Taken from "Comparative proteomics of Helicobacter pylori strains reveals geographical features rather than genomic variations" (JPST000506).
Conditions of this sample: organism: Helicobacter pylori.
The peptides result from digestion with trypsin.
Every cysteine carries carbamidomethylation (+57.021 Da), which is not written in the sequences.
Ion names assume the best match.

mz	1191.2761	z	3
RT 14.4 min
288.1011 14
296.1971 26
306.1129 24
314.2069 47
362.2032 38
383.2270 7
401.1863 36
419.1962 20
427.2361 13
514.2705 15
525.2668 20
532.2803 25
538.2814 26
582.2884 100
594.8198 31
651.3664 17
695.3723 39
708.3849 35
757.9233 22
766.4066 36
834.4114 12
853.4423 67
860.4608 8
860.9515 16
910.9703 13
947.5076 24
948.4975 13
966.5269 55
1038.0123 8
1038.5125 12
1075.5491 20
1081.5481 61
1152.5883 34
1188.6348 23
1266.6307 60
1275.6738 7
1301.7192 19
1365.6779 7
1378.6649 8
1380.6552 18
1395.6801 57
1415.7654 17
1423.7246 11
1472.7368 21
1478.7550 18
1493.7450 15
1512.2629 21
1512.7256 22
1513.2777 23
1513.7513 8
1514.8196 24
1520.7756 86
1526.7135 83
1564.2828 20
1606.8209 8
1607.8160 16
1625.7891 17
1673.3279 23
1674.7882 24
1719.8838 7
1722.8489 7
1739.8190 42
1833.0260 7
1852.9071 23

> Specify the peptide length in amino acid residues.
A total of 35 residues.

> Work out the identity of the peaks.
[(362.20, "y4"), (525.27, "y5 +Y"), (582.29, "y6 +G"), (695.37, "y7 +L"), (766.41, "y8 +A"), (853.44, "y9 +S"), (966.53, "y10 +L"), (1081.55, "y11 +D"), (1152.59, "y12 +A"), (1266.63, "y13 +N"), (1395.68, "y14 +E"), (1526.71, "y15 +M"), (1625.79, "y16 +V"), (1739.82, "y17 +N"), (1852.91, "y18 +L"), (1423.72, "y28 2+"), (1520.78, "y30 2+ +PP"), (1564.28, "y31 2+ +S"), (1673.33, "y33 2+ +SM"), (314.21, "b3 +IIS"), (532.28, "b5 +MS"), (1365.68, "b14"), (1478.76, "b15 +I"), (1606.82, "b16 +Q"), (860.46, "b17 2+ +I"), (1378.66, "y14-NH3"), (1038.51, "y20-H2O 2+"), (1512.26, "y30-NH3 2+"), (296.20, "b3-H2O"), (427.24, "b4-H2O"), (514.27, "b5-H2O"), (288.10, "internal SMS-H2O"), (306.11, "internal SMS"), (419.20, "internal ISMS")]

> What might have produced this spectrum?
IISMSPPSSGGTHLIQILNVMENADLSALGYGASK
Match confidence: very high

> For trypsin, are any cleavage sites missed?
Missed cleavages: none.

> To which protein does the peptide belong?
Glutathione hydrolase proenzyme (B0X56_08960, A0ABD6QUN9, Helicobacter pylori), residues 276 to 310 (other genes whose proteins hold it: 12).

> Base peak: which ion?
m/z 582.2884 is y6: the last 6 residues (GYGASK), charge 1+.

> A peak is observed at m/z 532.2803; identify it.
m/z 532.2803 is labelled b5, which refers to the first 5 residues (IISMS), charge 1+.